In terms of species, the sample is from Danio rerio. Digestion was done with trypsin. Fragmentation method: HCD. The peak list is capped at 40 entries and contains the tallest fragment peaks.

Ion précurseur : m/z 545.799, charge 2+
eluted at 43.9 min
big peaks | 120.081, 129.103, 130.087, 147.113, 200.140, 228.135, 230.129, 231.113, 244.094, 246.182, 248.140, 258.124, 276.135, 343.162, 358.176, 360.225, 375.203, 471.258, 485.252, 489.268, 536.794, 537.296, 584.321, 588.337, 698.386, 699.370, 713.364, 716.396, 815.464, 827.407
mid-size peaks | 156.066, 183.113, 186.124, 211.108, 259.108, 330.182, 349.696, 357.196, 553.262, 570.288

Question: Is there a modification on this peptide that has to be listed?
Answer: No, none.

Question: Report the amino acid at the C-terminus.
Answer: Residue: lysine (K).

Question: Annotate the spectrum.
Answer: 147.113 y1 | 246.182 y2 | 360.225 y3 | 489.268 y4 | 588.337 y5 | 716.396 y6 | 815.464 y7 | 276.135 b2 | 375.203 b3 | 129.103 y1-H2O | 130.087 y1-NH3 | 471.258 y4-H2O | 698.386 y6-H2O | 699.370 y6-NH3 | 349.696 y6-H2O 2+ | 258.124 b2-H2O | 259.108 b2-NH3 | 357.196 b3-H2O | 358.176 b3-NH3 | 485.252 b4-H2O | 584.321 b5-H2O | 713.364 b6-H2O | 827.407 b7-H2O | 248.140 a2 | 536.794 precursor-H2O 2+ | 200.140 internal VQ-CO | 228.135 internal VQ | 244.094 internal EN | 343.162 internal VEN | 120.081 imm. F

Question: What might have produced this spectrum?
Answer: QFVQVENVK
Posterior probability: 99%

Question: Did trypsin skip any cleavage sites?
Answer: The peptide contains none.

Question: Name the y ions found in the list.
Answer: y1, y2, y3, y4, y5, y6 and y7.

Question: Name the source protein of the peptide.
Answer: Tudor domain-containing 6 (tdrd6, F1R237), residues 333 to 341 (shared; other genes: 1).